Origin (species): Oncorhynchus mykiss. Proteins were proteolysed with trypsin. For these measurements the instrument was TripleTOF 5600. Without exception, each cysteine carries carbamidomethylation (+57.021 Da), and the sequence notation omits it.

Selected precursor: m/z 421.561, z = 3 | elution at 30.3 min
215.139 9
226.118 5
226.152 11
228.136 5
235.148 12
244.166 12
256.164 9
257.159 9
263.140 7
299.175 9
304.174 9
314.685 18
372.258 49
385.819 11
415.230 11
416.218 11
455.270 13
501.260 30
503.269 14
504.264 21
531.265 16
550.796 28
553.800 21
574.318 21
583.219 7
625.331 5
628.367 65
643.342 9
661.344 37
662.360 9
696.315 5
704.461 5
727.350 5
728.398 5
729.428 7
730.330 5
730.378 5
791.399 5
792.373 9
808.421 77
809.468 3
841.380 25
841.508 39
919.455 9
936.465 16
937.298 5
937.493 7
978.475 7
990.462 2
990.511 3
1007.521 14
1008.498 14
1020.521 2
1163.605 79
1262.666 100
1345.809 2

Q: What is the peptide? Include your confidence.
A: VGVAQFSSDPKK
Confidence: 99%

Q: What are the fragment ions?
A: 228.136 is int GVA | 256.164 is b3 | 372.258 is y3 | 455.270 is b5 | 504.264 is y9++ | 553.800 is y10++ | 574.318 is y5 | 643.342 is y6-H2O | 661.344 is y6 | 791.399 is y7-NH3 | 808.421 is y7 | 919.455 is y8-NH3 | 936.465 is y8 | 1007.521 is y9 | 1163.605 is y11 | 1262.666 is precursor

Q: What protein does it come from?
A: Collagen type VI alpha 6 chain (A0A8C7NLH4), residues 974 to 985; the same sequence is also encoded elsewhere (other genes: 5).